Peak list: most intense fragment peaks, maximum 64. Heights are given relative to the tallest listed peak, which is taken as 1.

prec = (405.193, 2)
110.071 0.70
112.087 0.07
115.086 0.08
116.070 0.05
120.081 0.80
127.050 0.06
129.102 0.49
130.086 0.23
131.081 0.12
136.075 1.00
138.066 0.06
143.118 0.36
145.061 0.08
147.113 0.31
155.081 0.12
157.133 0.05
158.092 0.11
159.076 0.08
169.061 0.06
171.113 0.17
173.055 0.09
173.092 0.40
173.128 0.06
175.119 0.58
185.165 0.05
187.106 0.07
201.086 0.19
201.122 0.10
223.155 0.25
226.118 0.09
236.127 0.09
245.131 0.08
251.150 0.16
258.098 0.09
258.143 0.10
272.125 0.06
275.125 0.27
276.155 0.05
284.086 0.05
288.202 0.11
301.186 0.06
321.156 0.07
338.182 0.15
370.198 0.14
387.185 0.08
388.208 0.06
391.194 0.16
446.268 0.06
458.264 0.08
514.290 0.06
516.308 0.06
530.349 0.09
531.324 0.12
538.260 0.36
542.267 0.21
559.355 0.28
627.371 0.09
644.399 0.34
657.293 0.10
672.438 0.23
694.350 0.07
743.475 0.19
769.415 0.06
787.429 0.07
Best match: N(deam)GVFTDR
ID confidence: firm, 98%
Close rivals: none
Molecular formula: C34H52N10O13
Measured neutral mass: 808.371 Da
Residues the ladder does not order: T5-D6
Annotated peaks:
- 175.119: y1
- 391.194: y3
- 538.260: y4
- 694.350: y6
- 173.055: b2
- 272.125: b3
- 158.092: y1-NH3
- 145.061: a2
- 112.087: immonium R-NH3
- 120.081: immonium F

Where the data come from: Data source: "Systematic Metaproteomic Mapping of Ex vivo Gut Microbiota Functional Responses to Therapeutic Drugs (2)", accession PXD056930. The sample: organism: human gut metagenome; material: feces (ex vivo cultured gut microbiota). Proteins were digested with trypsin. MS2 spectra: HCD, acquired on Orbitrap Exploris 480.